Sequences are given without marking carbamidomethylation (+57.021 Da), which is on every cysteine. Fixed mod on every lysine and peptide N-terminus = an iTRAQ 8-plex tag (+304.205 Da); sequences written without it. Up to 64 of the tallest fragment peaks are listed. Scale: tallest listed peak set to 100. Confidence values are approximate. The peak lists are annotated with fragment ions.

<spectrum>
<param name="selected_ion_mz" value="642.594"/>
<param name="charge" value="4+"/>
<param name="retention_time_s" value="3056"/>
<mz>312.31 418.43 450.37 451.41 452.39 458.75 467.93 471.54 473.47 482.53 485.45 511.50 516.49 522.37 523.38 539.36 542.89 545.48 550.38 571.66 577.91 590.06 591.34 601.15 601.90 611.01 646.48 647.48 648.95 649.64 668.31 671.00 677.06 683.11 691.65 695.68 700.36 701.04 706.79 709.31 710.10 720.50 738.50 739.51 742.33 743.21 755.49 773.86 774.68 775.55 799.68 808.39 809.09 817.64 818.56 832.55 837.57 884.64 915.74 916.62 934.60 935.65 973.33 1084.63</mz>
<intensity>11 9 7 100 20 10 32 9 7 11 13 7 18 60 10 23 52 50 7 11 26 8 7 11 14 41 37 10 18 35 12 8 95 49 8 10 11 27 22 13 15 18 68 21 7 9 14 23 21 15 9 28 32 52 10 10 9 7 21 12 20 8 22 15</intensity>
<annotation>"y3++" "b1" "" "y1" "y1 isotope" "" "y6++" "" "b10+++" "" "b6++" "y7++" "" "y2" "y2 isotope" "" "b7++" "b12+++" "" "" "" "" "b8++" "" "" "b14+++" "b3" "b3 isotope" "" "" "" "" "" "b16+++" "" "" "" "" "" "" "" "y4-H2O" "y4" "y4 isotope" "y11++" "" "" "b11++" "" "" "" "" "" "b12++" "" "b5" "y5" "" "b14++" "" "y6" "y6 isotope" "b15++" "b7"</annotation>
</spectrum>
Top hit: LLDEGHDPVHESPVDTAK
Chance of being right: 0.99
Next best: none
Chemical formula: C98[13C]14H179N29[15N]2O37; Share of listed intensity explained: 58%; Bond coverage: 14 of 17; Protein: Secretogranin-1 (Chgb, O35314); Observed mass: 2566.347 Da; Residues whose order the peaks leave open: L2-D3, E4-G5, V9-H10

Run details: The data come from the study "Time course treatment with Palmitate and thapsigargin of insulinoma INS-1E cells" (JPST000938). Species: Rattus rattus. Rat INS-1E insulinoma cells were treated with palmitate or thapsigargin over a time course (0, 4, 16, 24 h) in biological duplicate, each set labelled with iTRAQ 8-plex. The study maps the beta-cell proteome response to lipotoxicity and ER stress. The sample: material: INS-1E insulinoma cells; strain: INS-1E. Peptides were produced with trypsin as the protease. Spectra were acquired by CID fragmentation; the instrument was LTQ Orbitrap Velos. Fragment tolerance: 0.5 m/z.